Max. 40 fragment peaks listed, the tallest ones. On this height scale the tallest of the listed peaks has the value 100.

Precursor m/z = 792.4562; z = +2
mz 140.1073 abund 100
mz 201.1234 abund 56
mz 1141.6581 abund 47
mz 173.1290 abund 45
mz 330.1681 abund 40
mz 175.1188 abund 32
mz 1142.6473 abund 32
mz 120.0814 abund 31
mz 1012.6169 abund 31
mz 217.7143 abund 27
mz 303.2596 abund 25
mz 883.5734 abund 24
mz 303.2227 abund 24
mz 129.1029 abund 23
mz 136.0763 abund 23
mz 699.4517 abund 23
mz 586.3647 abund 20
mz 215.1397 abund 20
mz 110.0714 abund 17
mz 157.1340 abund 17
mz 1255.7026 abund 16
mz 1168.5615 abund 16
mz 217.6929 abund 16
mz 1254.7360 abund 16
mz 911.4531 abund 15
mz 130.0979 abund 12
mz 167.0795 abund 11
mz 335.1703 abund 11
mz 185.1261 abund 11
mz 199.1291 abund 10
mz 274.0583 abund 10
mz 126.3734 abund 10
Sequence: SLEIEEK[Propionyl]INK[Propionyl]IR, probability 90%
PTMs: propionylation on K7 and propionylation on K10; Molecular formula: C70H122N18O23; Mass error: +3.0 ppm; Bond coverage: 8 of 11; Measured neutral mass: 1582.898 Da
Fragment matches: 173.1290 (a2+), 175.1188 (y1+), 201.1234 (b2+), 330.1681 (b3+), 586.3647 (y4+), 699.4517 (y5+), 883.5734 (y6+), 1012.6169 (y7+), 1141.6581 (y8+), 1254.7360 (y9+)

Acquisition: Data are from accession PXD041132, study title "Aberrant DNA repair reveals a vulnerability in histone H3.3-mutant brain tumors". Taxonomy: Homo sapiens. The study asks how pediatric glioma histone H3.3 mutations (K27M, G34R, G34V) affect histone modifications alongside aberrant DNA repair. U2OS cells expressing SNAP-tagged wild-type or mutant H3.3 were extracted, and histone bands were profiled for post-translational modifications by label-free LC-MS/MS, with solvent blanks included. Recorded for this sample: run type: blank. Proteins were cut into peptides with trypsin. Instrument: Q Exactive HF; fragmentation: HCD.